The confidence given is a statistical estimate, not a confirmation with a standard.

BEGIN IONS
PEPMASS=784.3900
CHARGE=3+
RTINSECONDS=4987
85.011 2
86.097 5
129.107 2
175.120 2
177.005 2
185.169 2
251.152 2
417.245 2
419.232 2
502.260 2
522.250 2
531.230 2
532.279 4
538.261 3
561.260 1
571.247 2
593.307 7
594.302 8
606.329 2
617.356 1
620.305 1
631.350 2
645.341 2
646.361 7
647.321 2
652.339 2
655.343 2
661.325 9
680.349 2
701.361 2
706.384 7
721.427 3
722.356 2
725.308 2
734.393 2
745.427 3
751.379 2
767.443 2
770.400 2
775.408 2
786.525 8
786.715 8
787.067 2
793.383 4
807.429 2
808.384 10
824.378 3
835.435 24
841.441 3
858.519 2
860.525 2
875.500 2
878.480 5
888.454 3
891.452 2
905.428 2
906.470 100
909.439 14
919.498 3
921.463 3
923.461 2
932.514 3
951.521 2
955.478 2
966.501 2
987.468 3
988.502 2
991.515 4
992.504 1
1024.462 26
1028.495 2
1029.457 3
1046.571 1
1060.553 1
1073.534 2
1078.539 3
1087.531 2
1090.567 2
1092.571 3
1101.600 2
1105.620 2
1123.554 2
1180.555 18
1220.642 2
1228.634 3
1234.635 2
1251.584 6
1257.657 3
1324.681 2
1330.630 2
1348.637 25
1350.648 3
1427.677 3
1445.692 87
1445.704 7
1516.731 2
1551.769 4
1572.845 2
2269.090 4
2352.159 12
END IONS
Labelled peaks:
m/z 175.120: y1 +R
m/z 417.245: y3 +LE
m/z 532.279: y4 +D
m/z 661.325: y5 +E
m/z 808.384: y6 +F
m/z 909.439: y7 +T
m/z 1024.462: y8 +D
m/z 1180.555: y10 +GV
m/z 1251.584: y11 +A
m/z 1348.637: y12 +P
m/z 1445.692: y13 +P
m/z 1516.731: y14 +A
m/z 251.152: b2 +IH
m/z 593.307: b6
m/z 706.384: b7 +L
m/z 835.435: b8 +E
m/z 906.470: b9 +A
m/z 502.260: b10++ +P
m/z 1228.634: b13 +PAG
m/z 1330.630: y12-H2O
m/z 1427.677: y13-H2O
m/z 888.454: b9-H2O
m/z 655.343: b14-H2O++
m/z 878.480: a9
m/z 86.097: L/I immonium
Candidate: IHVGDALEAPPAGVDTFEDLER
Estimated probability: 0.99
Close rivals: none close
PTMs: none
Precursor error: +1.7 ppm
Bond coverage: 16 of 21
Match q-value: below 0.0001
Protein match: 3-deoxy-manno-octulosonate cytidylyltransferase (kdsB, A0A5E6UT22)
Location: 226-247
Precursor neutral mass: 2350.148 Da
Residues whose order the peaks leave open: I1-H2, V3-A6, L20-E21

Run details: The sample under study is from Pseudomonas fluorescens. Conditions of this sample: material: cells; medium: BHI broth; time: 24 h growth; extract: whole-cell lysate, tryptic digest. Proteolysis was carried out with trypsin. The instrument used was TripleTOF 6600.